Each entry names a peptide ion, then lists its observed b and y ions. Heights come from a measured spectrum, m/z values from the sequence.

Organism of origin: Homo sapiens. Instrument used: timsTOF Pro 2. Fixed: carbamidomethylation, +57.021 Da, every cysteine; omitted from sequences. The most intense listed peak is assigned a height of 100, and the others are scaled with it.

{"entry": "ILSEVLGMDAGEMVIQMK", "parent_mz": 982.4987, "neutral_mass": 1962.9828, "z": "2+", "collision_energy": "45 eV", "mz": [278.153, 406.212, 443.250, 519.296, 542.318, 655.403, 712.424, 878.447, 958.491, 1006.506, 1121.533], "y": [33, 59, 100, 75, 21, 40, 52, 89, 73, 36, 17], "annotation": ["y2+", "y3+", "b4+", "y4+", "b5+", "b6+", "b7+", "y7+", "b9+", "y9+", "y10+"]}

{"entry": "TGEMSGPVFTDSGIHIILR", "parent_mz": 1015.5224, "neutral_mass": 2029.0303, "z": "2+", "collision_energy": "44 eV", "mz": [288.203, 401.287, 506.192, 514.371, 651.430, 759.334, 908.568, 1007.450, 1023.595, 1122.477, 1524.853], "y": [13, 16, 53, 34, 100, 17, 71, 13, 13, 30, 13], "annotation": ["y2+", "y3+", "b5+", "y4+", "y5+", "b8+", "y8+", "b10+", "y9+", "b11+", "y14+"]}

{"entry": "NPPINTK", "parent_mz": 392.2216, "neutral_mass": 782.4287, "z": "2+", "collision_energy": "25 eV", "mz": [248.160, 362.203, 422.240, 475.287, 572.340, 669.393], "y": [10, 35, 13, 17, 100, 8], "annotation": ["y2+", "y3+", "b4+", "y4+", "y5+", "y6+"]}

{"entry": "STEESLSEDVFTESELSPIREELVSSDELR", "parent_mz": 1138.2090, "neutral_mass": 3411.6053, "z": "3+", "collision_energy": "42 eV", "mz": [534.204, 619.305, 647.288, 666.841, 706.337, 871.968, 1044.526, 1354.145], "y": [94, 41, 78, 62, 100, 81, 34, 34], "annotation": ["b5+", "y5+", "b6+", "y11++", "y6+", "y15++", "y18++", "b24++"]}

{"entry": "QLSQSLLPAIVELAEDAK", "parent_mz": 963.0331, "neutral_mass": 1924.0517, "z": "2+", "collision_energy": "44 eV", "mz": [218.150, 242.150, 329.182, 333.177, 457.241, 462.219, 533.257, 544.273, 646.341, 657.357, 770.441, 775.383, 867.493, 874.452, 938.531, 987.536, 1051.615, 1058.573, 1150.683, 1155.626, 1268.710, 1279.726, 1381.794, 1468.826, 1683.916], "y": [4, 12, 21, 10, 20, 18, 18, 26, 13, 44, 79, 25, 4, 26, 9, 8, 9, 5, 1, 100, 17, 2, 6, 5, 2], "annotation": ["y2+", "b2+", "b3+", "y3+", "b4+", "y4+", "y5+", "b5+", "y6+", "b6+", "b7+", "y7+", "b8+", "y8+", "b9+", "y9+", "b10+", "y10+", "b11+", "y11+", "y12+", "b12+", "y13+", "y14+", "y16+"]}